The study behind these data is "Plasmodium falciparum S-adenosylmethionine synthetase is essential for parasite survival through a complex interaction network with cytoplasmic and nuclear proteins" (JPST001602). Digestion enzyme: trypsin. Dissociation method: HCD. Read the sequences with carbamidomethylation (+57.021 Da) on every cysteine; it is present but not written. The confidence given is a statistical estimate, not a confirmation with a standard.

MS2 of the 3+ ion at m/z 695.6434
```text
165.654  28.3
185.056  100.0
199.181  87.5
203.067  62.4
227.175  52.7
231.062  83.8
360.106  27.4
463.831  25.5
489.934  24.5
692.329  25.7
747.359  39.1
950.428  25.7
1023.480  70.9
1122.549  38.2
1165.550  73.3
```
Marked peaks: 231.062 b2 | 1023.480 y8 | 203.067 a2 | 747.359 y6 | 1122.549 y9 | 360.106 b3 | 692.329 y11++
Shortlist:
1. DDEDNLNFVFENNKEDK (strong)
PTMs: none | Theoretical neutral mass: 2083.8971 Da | Mass error: +5.4 ppm | Explained intensity: 45% | Bonds covered: 6 of 16 | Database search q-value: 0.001 | Residues whose order the peaks leave open: D4-L6, N7-F8, F10-E11, N12-K17